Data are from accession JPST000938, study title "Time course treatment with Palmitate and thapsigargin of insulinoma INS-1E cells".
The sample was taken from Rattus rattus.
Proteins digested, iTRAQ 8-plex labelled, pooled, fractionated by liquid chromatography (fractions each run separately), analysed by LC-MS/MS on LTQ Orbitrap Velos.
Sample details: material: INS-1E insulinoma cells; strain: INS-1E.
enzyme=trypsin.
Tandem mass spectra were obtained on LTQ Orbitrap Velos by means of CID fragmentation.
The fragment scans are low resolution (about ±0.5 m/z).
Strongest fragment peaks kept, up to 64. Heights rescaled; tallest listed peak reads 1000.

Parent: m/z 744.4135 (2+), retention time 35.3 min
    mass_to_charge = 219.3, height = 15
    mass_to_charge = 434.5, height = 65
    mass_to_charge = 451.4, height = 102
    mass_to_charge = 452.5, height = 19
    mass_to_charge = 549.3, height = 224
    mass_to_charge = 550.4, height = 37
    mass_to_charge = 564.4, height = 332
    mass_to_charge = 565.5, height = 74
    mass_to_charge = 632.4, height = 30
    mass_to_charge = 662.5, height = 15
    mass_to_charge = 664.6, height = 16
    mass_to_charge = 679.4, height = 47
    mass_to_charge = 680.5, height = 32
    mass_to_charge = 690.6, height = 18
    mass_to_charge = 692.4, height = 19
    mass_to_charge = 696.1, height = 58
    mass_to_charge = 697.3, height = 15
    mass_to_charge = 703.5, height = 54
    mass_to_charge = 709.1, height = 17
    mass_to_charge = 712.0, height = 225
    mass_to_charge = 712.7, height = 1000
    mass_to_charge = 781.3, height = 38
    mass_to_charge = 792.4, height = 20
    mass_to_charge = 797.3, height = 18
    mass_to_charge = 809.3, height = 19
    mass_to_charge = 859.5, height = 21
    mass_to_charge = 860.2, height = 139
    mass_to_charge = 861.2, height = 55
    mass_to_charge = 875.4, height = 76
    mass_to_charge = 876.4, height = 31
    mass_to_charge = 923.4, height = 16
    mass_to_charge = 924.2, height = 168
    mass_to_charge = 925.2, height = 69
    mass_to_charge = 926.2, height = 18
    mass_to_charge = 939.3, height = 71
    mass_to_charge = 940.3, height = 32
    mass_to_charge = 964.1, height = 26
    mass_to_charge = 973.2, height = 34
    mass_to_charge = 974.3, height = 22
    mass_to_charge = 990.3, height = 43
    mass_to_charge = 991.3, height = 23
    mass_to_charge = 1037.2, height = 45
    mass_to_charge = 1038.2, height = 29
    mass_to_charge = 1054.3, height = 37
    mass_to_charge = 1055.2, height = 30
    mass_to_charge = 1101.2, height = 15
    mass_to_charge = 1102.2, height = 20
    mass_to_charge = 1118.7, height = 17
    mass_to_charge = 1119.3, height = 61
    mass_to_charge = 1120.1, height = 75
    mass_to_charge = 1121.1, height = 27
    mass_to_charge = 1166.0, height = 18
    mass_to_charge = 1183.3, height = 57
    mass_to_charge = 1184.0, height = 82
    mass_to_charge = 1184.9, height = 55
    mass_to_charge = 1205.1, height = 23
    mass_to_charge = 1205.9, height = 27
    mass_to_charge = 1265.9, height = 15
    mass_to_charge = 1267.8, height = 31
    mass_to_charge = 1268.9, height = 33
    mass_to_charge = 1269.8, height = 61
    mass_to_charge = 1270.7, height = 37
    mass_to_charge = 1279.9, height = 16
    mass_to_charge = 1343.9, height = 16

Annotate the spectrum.
451.4 = y1, 452.5 = y1 iso1, 549.3 = b2, 550.4 = b2 iso1, 564.4 = y2, 565.5 = y2 iso1, 679.4 = y3, 781.3 = a4, 924.2 = b5, 925.2 = b5 iso1

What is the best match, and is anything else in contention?
1. (itraq8)-EDM(ox)IDIK(itraq8) (confidence 0.99)

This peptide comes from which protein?
Ras-related protein Rab-6A (Rab6a, Q9WVB1, Rattus norvegicus), residues 186 to 192 (shared; other genes: 1).

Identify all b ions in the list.
b2 and b5.

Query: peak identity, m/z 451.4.
The ion y1 gives the peak at m/z 451.4; it corresponds to the last residue (K), charge 1+.

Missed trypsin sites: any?
It has none.